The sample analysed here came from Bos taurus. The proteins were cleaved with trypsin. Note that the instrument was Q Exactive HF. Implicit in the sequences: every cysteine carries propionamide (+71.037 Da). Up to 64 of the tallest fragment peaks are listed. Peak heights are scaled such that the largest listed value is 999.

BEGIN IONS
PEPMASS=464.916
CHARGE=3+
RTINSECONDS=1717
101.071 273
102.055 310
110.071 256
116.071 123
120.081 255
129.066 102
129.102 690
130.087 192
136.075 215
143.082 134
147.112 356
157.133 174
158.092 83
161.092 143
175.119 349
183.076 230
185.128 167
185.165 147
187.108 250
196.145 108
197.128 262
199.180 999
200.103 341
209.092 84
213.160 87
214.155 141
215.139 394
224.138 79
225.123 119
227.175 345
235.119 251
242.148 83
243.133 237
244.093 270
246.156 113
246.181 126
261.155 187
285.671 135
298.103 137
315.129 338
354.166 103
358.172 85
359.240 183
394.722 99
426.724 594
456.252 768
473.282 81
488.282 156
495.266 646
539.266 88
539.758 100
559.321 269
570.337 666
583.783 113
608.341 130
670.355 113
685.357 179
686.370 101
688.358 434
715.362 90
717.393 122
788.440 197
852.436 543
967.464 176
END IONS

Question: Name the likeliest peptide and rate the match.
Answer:
  ILAQDPM[+15.9949]LPHNK | confident

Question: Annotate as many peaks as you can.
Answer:
101.071  imm Q
110.071  imm H
129.102  y1-H2O
130.087  y1-NH3
147.112  y1
199.180  a2
227.175  b2
261.155  y2
315.129  internal-AQD
394.722  y7-CH4SO++
426.724  y7++
495.266  y4
583.783  y10++
788.440  y7-CH4SO
852.436  y7
967.464  y8

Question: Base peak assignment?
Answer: Peak m/z 199.180 -> a2: the first 2 residues (IL), charge 1+, minus CO.

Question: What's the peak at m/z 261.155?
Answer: The peak at m/z 261.155 belongs to y2, i.e. the last 2 residues (NK), charge 1+.

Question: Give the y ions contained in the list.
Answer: y1, y2, y4, y7, y8 and y10.